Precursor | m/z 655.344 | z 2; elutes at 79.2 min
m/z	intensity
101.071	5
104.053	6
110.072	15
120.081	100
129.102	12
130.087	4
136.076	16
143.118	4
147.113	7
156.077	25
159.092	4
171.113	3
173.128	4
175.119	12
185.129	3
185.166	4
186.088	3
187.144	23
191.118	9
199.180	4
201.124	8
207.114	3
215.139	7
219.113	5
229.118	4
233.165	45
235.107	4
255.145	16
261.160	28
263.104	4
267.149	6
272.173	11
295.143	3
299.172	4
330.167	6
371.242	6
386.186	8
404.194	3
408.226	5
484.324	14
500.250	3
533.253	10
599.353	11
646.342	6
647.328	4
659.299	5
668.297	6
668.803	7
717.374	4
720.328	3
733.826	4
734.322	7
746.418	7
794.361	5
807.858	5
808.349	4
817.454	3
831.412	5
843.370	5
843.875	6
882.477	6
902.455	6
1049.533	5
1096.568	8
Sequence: LFFANALFMVH - high
Mods: none | Monoisotopic mass: 1308.6689 Da | Explained intensity: 55% | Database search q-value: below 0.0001 | Neutral mass: 1308.673 Da
Assigned peaks: 156.077: y1; 255.145: y2; 386.186: y3; 533.253: y4; 646.342: y5; 717.374: y6; 831.412: y7; 902.455: y8; 1049.533: y9; 261.160: b2; 408.226: b3; 647.328: b6-NH3; 233.165: a2; 185.129: int. AL; 186.088: int. AN; 191.118: int. FA-CO; 219.113: int. FA; 267.149: int. FF-CO; 295.143: int. FF; 299.172: int. NAL; 404.194: int. FANA; 104.053: M immonium; 110.072: H immonium; 120.081: F immonium

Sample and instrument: Source species: Maribacter sp. MAR_2009_72. Conditions of this sample: strain: MAR_2009_72 (DSM 29384); material: cells; medium: HaHa_100V with 0.3 g/L casamino acids; treatment: galactose; dose: 2 g/L; time: harvest at OD600 0.25. Peptides were produced with trypsin as the protease. Instrument: Q Exactive HF; fragmentation: HCD.